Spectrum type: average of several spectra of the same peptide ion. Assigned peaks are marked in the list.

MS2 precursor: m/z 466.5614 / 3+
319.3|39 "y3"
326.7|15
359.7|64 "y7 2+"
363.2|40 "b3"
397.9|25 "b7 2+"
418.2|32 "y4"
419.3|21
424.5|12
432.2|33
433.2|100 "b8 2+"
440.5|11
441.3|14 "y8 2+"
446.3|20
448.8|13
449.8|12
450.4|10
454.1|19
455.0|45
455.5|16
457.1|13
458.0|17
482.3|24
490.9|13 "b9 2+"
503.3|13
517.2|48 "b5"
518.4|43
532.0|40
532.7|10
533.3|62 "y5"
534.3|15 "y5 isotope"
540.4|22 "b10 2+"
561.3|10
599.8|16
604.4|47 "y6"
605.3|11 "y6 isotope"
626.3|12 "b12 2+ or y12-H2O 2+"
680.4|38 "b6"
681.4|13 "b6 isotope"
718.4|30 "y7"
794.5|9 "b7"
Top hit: KYAPGYNADVGDK - secure
Modifications: none
Formula: C62H92N16O21
Calculated mass: 1396.6623 Da
Bond coverage: 7 of 12
From protein: NADH dehydrogenase [ubiquinone] 1 alpha subcomplex subunit 10, mitochondrial (Ndufa10, Q561S0)
Protein's organism: Rattus norvegicus
Stretches of unproven order: K1-A3, P4-G5, G11-K13

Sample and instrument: Sample: Rattus norvegicus. Fragmentation method: CID. Expect fragment mass errors of up to 0.5 m/z.